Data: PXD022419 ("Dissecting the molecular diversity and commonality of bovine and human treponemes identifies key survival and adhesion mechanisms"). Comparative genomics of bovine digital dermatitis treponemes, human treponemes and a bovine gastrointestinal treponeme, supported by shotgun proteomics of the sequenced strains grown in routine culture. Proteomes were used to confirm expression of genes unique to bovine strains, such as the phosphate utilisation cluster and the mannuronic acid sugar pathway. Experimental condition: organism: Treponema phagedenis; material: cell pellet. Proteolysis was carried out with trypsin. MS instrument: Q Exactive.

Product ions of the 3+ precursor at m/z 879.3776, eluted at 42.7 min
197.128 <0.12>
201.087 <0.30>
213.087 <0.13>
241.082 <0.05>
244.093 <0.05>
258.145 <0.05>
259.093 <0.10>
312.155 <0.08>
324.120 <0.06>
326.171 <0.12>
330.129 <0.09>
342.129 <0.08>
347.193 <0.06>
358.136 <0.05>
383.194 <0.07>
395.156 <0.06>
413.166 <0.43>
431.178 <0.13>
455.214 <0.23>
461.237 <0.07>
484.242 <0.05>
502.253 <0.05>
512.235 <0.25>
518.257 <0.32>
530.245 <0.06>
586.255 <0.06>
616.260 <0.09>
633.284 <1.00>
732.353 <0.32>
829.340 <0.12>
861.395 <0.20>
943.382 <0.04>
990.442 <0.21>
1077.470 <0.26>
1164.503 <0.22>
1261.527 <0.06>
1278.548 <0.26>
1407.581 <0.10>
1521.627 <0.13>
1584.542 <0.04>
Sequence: AEETVPVEEMNENSSEEVN(deam)GNAEK
Confidence: almost certain
Modifications: deamidation on N19
Intensity explained: 88%
Residues the ladder does not order: A1-E2, P6-M10, A22-K24
Interpreted peaks: 197.128 = int VP | 201.087 = b2 | 241.082 = int EE-H2O | 244.093 = int NE | 258.145 = y2-H2O | 259.093 = int EE | 326.171 = int PVE | 330.129 = b3 | 347.193 = y3 | 358.136 = int NEN | 413.166 = b4-H2O | 431.178 = b4 | 455.214 = int PVEE | 461.237 = y4 | 502.253 = a5 | 512.235 = b5-H2O | 518.257 = y5 | 530.245 = b5 | 586.255 = int PVEEM | 616.260 = y6-NH3 | 633.284 = y6 | 732.353 = y7 | 861.395 = y8 | 990.442 = y9 | 1077.470 = y10 | 1164.503 = y11 | 1261.527 = y12-NH3 | 1278.548 = y12 | 1407.581 = y13 | 1521.627 = y14